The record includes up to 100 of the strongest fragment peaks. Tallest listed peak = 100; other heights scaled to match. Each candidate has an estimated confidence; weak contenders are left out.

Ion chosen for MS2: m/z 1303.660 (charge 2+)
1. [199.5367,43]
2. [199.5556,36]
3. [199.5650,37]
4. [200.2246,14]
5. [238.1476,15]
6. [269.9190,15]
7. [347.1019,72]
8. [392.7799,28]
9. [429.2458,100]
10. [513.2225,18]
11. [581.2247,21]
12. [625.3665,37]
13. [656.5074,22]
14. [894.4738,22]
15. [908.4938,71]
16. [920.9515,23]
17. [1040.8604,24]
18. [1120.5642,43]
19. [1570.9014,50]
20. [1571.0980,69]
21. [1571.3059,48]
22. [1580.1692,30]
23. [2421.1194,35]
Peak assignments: 429.25 is y4, 625.37 is y6, 908.49 is y8, 347.10 is b3
Proposed sequence: C[Carbamidomethyl]DALITDLLTELQPDPWPVPQGK
Est. probability: 0.60
Close rivals: anything else (0.40)

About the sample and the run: Origin (species): Schistosoma mansoni. Experimental condition: material: esophageal fragment; time: adult, 45 days after mouse infection. Protease used: trypsin.